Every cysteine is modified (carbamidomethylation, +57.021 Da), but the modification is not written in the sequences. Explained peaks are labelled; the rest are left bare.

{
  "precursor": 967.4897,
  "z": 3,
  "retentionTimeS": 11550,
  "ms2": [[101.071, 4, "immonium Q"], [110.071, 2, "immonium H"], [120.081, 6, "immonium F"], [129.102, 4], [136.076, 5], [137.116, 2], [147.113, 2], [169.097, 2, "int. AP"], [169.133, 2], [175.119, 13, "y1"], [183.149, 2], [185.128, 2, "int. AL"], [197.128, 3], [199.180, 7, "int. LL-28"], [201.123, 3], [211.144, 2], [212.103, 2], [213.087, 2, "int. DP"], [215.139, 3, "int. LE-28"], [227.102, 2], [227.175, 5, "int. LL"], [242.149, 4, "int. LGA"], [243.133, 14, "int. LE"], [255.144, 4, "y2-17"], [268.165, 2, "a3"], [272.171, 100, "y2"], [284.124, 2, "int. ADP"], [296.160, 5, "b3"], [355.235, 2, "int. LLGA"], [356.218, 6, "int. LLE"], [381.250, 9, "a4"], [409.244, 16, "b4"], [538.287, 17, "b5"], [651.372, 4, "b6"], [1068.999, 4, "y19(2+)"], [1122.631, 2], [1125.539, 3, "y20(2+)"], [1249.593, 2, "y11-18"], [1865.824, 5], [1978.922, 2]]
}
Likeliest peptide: [-17.0265]-QALLELLGACQEAPRPHLGEFEADPR
Reliability: 90%
Runners-up: -
PTMs: cyclisation to pyroglutamate on the N-terminus | Error: +6.4 ppm | Matched intensity: 86% | Source protein: UMP-CMP kinase 2, mitochondrial (CMPK2, Q5EBM0) | Organism: Homo sapiens | Precursor neutral mass: 2899.447 Da | Residues whose order the peaks leave open: Q1-L3, G8-D24

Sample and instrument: The sample was sourced from Homo sapiens. Recorded for this sample: material: breast tumour tissue (FFPE) spiked with super-SILAC mix. Proteins were digested with trypsin. The method of fragmentation was HCD.